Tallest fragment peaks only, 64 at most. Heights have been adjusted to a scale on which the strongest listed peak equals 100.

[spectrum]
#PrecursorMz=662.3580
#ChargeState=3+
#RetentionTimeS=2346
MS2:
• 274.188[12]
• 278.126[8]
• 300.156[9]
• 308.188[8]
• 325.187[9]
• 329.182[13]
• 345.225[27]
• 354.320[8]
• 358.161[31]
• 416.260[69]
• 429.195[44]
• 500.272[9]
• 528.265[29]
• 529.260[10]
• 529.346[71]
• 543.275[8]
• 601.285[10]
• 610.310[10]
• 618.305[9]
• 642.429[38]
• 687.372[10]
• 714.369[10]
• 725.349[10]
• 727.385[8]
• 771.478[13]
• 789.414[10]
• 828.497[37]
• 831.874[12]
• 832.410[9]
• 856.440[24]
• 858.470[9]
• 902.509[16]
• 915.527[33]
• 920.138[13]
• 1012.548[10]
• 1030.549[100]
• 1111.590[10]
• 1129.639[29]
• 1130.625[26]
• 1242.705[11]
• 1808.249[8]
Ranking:
#1 DIEAVSQLVDSGELLAAVR | 0.99
Modified residues: none; Formula: C85H145N23O31; Monoisotopic mass: 1984.0477 Da; Error: +2.3 ppm; Matched intensity: 74%; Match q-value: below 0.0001; Source protein: Histidine ammonia-lyase (hutH, Q1D6R1); Position in protein: 486-504; Measured neutral mass: 1984.052 Da
Fragment matches:
* 274.188 = y2
* 300.156 = internal EAV
* 329.182 = internal SQL
* 345.225 = y3
* 358.161 = b3
* 416.260 = y4
* 429.195 = b4
* 500.272 = a5
* 528.265 = b5
* 529.346 = y5
* 642.429 = y6
* 725.349 = b7-18
* 771.478 = y7
* 828.497 = y8
* 856.440 = b8
* 915.527 = y9
* 1012.548 = y10-18
* 1030.549 = y10
* 1129.639 = y11
* 1242.705 = y12

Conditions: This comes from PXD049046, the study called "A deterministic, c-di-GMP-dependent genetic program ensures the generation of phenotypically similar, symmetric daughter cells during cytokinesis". Source organism: Myxococcus xanthus. Recorded for this sample: material: cells; treatment: biotin 100 µM and cephalexin 35 µg/ml; time: 4 h; medium: 1% CTT liquid medium; extract: streptavidin enrichment of biotinylated proteins, on-bead tryptic digest. For digestion, trypsin was used. Data were collected with HCD fragmentation on Orbitrap Exploris 480.